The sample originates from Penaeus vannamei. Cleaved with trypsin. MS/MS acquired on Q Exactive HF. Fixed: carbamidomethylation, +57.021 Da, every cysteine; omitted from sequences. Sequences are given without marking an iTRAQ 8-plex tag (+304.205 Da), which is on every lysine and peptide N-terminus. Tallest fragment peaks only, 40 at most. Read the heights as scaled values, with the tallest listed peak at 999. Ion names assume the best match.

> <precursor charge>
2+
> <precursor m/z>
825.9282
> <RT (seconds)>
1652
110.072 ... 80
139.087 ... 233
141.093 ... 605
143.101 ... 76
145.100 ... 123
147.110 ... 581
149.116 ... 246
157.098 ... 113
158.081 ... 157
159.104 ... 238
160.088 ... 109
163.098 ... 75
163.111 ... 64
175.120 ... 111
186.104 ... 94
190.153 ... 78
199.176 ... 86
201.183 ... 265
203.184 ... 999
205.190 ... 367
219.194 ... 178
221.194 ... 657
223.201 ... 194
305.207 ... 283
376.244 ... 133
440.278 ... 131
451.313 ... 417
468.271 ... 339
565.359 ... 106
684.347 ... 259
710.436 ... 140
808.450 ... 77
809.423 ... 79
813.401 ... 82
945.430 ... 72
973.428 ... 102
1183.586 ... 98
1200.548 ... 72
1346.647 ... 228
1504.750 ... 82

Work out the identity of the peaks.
[(440.278, "a1"), (451.313, "y1"), (468.271, "b1"), (565.359, "y2"), (684.347, "b3"), (813.401, "b4"), (945.430, "a5"), (973.428, "b5"), (1183.586, "y7"), (1200.548, "b7")]

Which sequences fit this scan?
* YTDECLNK 99%